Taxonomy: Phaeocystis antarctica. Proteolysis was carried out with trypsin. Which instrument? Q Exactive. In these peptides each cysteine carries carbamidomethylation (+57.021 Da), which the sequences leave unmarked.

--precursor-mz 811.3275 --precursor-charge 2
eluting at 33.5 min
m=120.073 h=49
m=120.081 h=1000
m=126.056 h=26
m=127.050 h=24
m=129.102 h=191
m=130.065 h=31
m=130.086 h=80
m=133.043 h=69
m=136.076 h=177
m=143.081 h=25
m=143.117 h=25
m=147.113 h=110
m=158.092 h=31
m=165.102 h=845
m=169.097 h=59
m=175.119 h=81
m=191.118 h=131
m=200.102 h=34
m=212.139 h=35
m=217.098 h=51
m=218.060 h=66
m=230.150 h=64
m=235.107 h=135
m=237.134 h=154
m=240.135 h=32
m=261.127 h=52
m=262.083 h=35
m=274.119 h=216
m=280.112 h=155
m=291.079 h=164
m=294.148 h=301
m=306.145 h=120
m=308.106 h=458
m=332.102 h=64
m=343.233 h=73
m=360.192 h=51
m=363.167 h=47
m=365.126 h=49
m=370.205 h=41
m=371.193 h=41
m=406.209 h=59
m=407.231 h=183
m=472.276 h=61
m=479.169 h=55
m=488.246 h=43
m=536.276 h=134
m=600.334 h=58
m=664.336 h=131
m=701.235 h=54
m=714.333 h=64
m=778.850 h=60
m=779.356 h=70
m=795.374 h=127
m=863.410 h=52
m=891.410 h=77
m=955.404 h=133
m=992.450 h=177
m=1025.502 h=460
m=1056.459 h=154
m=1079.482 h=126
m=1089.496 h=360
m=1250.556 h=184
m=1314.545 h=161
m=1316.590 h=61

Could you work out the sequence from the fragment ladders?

Precursor at m/z 811.3275 and 2+, hence neutral mass 1620.640 Da.

Beginning at water plus a proton (19.018), read the y ions from the C-terminus:
y1 147.113: +128.095 = K
y2 294.148: +147.035 = M(+15.99)
y3 407.231: +113.083 = L/I
y4 536.276: +129.045 = E
y5 664.336: +128.060 = Q
y6 795.374: +131.038 = M
y7 955.404: +160.030 = C(+57.02)
y8 1056.459: +101.055 = T
y? 1314.545: +258.086 = maybe E + E
Going from the last y ion to the whole peptide (MH+): 307.10 = a gap that fits C(+57.02) + F (order open)

b ladder, read from the N-terminal end, beginning with a proton (1.007):
b2 308.106: +307.099 = a gap that fits C(+57.02) + F (order open)
b3 365.126: +57.020 = G
b4 479.169: +114.043 = N

Across the two ladders, b 479.169 to the complement of y 1056.459: 87.03 = S

Reading, N- to C-terminus: <gap 307.099>GNSTCMQELM[+15.9949]K (unresolved stretches are given as masses). I and L are not distinguished.

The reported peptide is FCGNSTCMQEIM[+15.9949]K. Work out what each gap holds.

FC[+57.0215] weighs 307.099, for the gap of 307.099.
Total: 1620.640 Da calculated, 1620.640 Da from the precursor.

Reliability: confident
Interpreted peaks: 120.081 is immonium F, 129.102 is y1-H2O, 130.086 is y1-NH3, 133.043 is immonium C(cam), 147.113 is y1, 230.150 is y2-CH4SO, 280.112 is a2, 294.148 is y2, 308.106 is b2, 332.102 is int CGN, 343.233 is y3-CH4SO, 365.126 is b3, 371.193 is int QEI, 407.231 is y3, 472.276 is y4-CH4SO, 479.169 is b4, 536.276 is y4, 600.334 is y5-CH4SO, 664.336 is y5, 795.374 is y6, 891.410 is y7-CH4SO, 955.404 is y7, 992.450 is y8-CH4SO, 1056.459 is y8, 1079.482 is y9-CH4SO, 1250.556 is y11-CH4SO, 1314.545 is y11